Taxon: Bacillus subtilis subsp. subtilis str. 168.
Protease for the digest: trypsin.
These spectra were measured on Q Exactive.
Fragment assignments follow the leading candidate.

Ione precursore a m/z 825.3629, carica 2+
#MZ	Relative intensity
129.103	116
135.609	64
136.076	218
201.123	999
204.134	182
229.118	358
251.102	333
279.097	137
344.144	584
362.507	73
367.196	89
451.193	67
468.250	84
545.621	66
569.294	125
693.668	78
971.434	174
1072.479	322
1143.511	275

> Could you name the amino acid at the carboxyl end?
The residue is lysine (K).

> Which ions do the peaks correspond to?
a(2) (201.12), b(3) (344.14), b(2) (229.12), int(DY-CO) (251.10), y(10) (1072.48), y(11) (1143.51), Y immonium (136.08), y(2) (204.13), y(9) (971.43), int(DY) (279.10), y(5) (569.29), y(1)-H2O (129.10), y(3) (367.20), y(4) (468.25)

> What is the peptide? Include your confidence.
DIDYATSEADTTYGK, 0.99

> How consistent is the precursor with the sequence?
The calculated m/z is 825.3625, so the error is +0.5 ppm.